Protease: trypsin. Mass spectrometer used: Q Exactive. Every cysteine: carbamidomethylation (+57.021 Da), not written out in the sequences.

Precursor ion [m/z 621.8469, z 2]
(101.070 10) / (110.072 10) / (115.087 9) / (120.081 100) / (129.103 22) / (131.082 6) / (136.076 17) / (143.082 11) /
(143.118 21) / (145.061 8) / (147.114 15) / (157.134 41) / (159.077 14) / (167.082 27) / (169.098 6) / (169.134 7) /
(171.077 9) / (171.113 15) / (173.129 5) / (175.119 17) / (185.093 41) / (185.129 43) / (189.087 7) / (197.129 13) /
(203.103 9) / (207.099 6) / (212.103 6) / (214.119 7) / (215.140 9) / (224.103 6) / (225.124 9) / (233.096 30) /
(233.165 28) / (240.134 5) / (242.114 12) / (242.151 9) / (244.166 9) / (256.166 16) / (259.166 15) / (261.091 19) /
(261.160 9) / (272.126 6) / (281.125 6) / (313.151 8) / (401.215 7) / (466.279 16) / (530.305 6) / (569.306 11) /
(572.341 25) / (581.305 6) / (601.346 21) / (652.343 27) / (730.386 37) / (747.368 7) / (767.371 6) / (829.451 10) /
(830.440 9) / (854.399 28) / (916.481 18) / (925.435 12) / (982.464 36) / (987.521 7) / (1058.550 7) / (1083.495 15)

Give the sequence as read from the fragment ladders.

Precursor m/z 621.8469 at 2+ works out to 1241.679 Da neutral mass.

y ions, from the C-terminus, starting at water plus a proton (19.018):
y1 175.119: +156.101 = R
y ion 530.305: +355.186 = a gap (residues unknown)
y ion 601.346: +71.041 = A
y ion 730.386: +129.040 = E
y ion 829.451: +99.065 = V
y ion 916.481: +87.030 = S
y ion 987.521: +71.040 = A
y ion 1058.550: +71.029 = A
Last y -> MH+ (whole peptide): 184.14 = possibly A + L/I (order not shown)

b series, reading in from the N-terminus, initial value a proton (1.007):
b2 185.129: +184.122 = possibly A + L/I (order not shown)
b3 256.166: +71.037 = A

So far the sequence reads <gap 184.122>AASVEA<gap 355.186>R, with masses in place of the unread parts.

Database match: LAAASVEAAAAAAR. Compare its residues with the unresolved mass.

184.122: LA, 184.121 by calculation
355.186: AAAAA, 355.186 by calculation
Total: 1241.673 Da calculated, 1241.679 Da from the precursor.

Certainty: very high, 99%
Fragment annotation: {"y1": 175.119, "y6": 530.305, "y7": 601.346, "y8": 730.386, "y9": 829.451, "y10": 916.481, "y11": 987.521, "y12": 1058.550, "b2": 185.129, "b3": 256.166, "a2": 157.134, "internal-AAA": 214.119, "internal-EAA": 272.126}
Likely co-fragmented peptide: EMFIASTTGASDADRYK/3 at m/z 621.63, with y1 147.114, b2 261.091, y3 466.279, y4 581.305, y5 652.343, y6 767.371, y7 854.399, y8 925.435, y9 982.464